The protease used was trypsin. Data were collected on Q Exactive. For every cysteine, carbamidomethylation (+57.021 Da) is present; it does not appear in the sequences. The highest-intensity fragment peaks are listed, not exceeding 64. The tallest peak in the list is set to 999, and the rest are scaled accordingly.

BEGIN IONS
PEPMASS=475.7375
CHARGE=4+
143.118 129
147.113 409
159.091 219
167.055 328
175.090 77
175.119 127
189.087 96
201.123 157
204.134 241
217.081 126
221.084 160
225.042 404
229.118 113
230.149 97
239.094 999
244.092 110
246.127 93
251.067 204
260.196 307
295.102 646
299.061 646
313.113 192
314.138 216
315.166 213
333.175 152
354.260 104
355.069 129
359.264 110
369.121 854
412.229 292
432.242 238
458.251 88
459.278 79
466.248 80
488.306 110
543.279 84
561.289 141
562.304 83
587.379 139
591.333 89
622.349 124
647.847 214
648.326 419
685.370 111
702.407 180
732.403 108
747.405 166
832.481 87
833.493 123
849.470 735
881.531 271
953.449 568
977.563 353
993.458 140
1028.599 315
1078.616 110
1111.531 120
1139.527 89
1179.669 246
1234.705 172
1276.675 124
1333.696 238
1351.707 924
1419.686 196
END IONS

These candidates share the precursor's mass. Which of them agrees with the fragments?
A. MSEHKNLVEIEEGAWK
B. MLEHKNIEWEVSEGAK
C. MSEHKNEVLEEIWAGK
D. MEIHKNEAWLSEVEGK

D, which is MEIHKNEAWLSEVEGK.

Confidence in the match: confident, 99%
What each peak is:
y(1)	147.113
imm W	159.091
y(2)	204.134
y(3)-H2O	315.166
y(3)	333.175
y(4)	432.242
y(5)-H2O	543.279
y(5)	561.289
y(6)	648.326
b(8)	953.449
a(9)	1111.531
b(9)	1139.527